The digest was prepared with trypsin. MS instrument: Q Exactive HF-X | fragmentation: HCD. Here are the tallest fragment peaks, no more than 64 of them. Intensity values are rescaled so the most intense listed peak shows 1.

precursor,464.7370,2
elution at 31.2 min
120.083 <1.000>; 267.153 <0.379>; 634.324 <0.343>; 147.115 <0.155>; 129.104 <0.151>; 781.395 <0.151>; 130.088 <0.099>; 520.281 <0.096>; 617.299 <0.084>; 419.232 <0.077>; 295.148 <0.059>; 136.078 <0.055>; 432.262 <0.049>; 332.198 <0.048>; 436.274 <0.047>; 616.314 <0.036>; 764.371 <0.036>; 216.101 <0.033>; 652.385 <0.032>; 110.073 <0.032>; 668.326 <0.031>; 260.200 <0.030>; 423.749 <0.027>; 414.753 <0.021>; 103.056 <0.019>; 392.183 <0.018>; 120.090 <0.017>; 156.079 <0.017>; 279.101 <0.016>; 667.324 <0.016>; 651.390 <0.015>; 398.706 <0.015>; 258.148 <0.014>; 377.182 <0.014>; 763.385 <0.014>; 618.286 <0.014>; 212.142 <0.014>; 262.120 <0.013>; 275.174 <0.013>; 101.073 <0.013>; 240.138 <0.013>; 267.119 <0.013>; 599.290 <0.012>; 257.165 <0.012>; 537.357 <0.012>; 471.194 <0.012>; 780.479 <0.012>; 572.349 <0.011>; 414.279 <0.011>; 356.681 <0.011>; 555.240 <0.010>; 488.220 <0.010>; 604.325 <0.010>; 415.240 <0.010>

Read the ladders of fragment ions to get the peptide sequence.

The precursor sits at m/z 464.7370 with charge 2+, so the neutral mass is 927.459 Da.

y ladder (C-terminus first), start = water + proton (19.018):
y1 147.115: +128.097 = K
y2 275.174: +128.059 = Q
y3 332.198: +57.024 = G
y4 419.232: +87.034 = S
y5 520.281: +101.049 = T
y6 634.324: +114.043 = N
y7 781.395: +147.071 = F
What remains between the final y ion and the whole peptide (MH+)? 147.07 = F

The peptide that matches is FFNTSGQK, with a calculated mass of 927.445 Da.

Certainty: 0.99
Labelled peaks: 147.115 (y(1) +K), 275.174 (y(2) +Q), 332.198 (y(3) +G), 419.232 (y(4) +S), 520.281 (y(5) +T), 634.324 (y(6) +N), 781.395 (y(7) +F), 295.148 (b(2) +FF), 129.104 (y(1)-H2O), 130.088 (y(1)-NH3), 257.165 (y(2)-H2O), 258.148 (y(2)-NH3), 616.314 (y(6)-H2O), 617.299 (y(6)-NH3), 763.385 (y(7)-H2O), 764.371 (y(7)-NH3), 267.153 (a(2)), 216.101 (internal NT), 101.073 (immonium Q), 120.083 (immonium F)